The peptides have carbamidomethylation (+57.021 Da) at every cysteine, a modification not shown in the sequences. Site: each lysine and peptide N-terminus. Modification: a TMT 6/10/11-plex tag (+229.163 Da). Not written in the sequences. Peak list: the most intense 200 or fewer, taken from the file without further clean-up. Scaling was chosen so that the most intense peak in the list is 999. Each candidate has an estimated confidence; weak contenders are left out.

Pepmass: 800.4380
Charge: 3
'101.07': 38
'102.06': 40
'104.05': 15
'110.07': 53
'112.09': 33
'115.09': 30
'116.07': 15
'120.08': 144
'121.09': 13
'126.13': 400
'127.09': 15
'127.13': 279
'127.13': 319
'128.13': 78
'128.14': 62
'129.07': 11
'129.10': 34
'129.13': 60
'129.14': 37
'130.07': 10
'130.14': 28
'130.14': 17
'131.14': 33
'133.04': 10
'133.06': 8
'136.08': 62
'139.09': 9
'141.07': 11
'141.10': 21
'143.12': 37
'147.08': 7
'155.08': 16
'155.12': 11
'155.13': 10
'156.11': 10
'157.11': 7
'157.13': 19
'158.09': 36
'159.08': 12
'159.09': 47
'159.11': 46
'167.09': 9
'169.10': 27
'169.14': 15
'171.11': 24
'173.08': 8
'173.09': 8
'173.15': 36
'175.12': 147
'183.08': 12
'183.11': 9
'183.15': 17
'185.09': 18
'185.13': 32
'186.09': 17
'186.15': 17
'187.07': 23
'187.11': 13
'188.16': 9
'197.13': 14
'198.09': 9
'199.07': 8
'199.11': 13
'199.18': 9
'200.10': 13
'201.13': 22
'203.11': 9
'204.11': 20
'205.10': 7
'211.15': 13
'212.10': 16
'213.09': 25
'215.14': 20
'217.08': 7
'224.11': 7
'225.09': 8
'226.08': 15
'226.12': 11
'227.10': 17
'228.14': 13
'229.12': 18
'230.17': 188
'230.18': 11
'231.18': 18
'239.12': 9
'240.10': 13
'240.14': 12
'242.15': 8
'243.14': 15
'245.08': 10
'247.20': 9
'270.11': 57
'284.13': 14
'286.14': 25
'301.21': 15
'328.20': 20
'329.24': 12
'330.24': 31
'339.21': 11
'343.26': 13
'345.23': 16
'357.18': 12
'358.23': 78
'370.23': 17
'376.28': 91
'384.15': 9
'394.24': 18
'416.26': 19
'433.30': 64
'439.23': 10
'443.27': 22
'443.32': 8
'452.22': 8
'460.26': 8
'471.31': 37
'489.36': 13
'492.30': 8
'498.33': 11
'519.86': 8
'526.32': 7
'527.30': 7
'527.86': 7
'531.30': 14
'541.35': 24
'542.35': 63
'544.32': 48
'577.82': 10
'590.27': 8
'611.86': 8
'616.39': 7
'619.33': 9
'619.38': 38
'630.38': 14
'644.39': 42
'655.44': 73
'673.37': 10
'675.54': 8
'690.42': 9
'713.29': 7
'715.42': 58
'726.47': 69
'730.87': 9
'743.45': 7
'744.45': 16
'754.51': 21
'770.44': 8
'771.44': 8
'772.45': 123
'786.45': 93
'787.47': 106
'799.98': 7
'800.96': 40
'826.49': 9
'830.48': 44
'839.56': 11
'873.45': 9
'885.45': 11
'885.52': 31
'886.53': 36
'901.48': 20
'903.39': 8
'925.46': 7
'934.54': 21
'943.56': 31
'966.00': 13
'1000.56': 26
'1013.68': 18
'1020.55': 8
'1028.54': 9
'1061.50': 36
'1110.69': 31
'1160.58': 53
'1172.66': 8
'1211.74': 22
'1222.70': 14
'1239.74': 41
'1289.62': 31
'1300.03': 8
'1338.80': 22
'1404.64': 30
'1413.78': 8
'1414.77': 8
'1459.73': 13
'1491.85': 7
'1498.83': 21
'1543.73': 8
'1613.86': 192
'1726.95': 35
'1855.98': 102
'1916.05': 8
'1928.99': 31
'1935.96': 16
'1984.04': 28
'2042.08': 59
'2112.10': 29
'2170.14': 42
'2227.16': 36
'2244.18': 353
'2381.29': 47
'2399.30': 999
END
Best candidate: QLALAIRDEVCDLEQAGIR
Conf.: very high, 99%
Calculated monoisotopic mass: 2398.2841 Da
Error: +3.3 ppm
Intensity explained: 57%
Cleavages seen: 18 of 18
From protein: 5-methyltetrahydropteroyltriglutamate--homocysteine methyltransferase (metE, Q0K0V6)
Position in protein: 577-595
Taxon: Cupriavidus necator
Order not shown by the fragments: none
Fragment matches:
101.07 → imm(Q)
102.06 → imm(E)
112.09 → imm(R-NH3)
126.13 → tag reporter
127.13 → tag reporter
127.13 → tag reporter
128.13 → tag reporter
128.14 → tag reporter
129.13 → tag reporter
129.14 → tag reporter
130.14 → tag reporter
130.14 → tag reporter
131.14 → tag reporter
133.04 → imm(C(cam))
157.11 → y_1-H2O+
158.09 → y_1-NH3+
175.12 → y_1+
230.17 → tag ion
231.18 → tag ion M+1
242.15 → int(AGI)
328.20 → y_3-NH3+
330.24 → a_1+
345.23 → y_3+
358.23 → b_1+
416.26 → y_4+
443.32 → a_2+
471.31 → b_2+
498.33 → b_7++
527.30 → y_5-NH3+
542.35 → b_3+
544.32 → y_5+
611.86 → b_9-NH3++
655.44 → b_4+
673.37 → y_6+
726.47 → b_5+
786.45 → y_7+
839.56 → b_6+
901.48 → y_8+
1061.50 → y_9+
1110.69 → b_8+
1160.58 → y_10+
1211.74 → a_9+
1222.70 → b_9-NH3+
1239.74 → b_9+
1289.62 → y_11+
1338.80 → b_10+
1404.64 → y_12+
1498.83 → b_11+
1543.73 → y_13-NH3+
1613.86 → b_12+
1726.95 → b_13+
1855.98 → b_14+
1928.99 → y_17+
1984.04 → b_15+
2042.08 → y_18+
2112.10 → b_17+
2399.30 → precursor+

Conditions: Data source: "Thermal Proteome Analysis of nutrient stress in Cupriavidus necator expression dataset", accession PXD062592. Origin (species): Cupriavidus necator H16. Sample conditions: strain: H16; material: cells. The proteins underwent trypsin digestion. Instrument | Q Exactive. The peak lists were processed by MaxQuant, which moves fragments of known charge to their 1+ m/z.